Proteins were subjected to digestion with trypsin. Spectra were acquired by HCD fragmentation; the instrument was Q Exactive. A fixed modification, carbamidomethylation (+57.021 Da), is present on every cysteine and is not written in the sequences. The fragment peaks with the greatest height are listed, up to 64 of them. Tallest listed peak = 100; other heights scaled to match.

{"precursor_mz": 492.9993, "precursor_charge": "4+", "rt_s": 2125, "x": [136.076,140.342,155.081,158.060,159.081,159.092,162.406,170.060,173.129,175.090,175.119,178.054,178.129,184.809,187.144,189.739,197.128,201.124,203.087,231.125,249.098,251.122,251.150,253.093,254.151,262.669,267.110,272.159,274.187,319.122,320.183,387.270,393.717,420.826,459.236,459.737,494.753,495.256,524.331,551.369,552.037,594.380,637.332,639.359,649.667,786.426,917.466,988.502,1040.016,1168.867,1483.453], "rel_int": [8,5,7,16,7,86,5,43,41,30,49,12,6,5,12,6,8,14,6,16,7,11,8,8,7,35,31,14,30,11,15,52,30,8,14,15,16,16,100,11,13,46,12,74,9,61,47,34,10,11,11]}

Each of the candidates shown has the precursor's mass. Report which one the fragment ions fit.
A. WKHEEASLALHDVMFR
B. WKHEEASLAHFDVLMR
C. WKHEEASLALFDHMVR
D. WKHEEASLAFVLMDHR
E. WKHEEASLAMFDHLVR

WKHEEASLAMFDHLVR, labeled E.

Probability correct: 99%
Annotated peaks: 524.33 is y4; 159.09 is imm. W; 639.36 is y5; 786.43 is y6; 387.27 is y3; 175.12 is y1; 917.47 is y7; 173.13 is internal SL-CO; 262.67 is y4^2+; 988.50 is y8; 267.11 is internal HE; 175.09 is internal AM-CO; 393.72 is y6^2+; 274.19 is y2; 495.26 is y8^2+ iso1; 494.75 is y8^2+; 459.74 is y7^2+ iso1; 320.18 is y5^2+; 459.24 is y7^2+; 201.12 is internal SL; 272.16 is internal ASL; 251.15 is internal HL; 253.09 is internal DH; 254.15 is internal ASL-H2O; 249.10 is internal HE-H2O; 203.09 is internal AM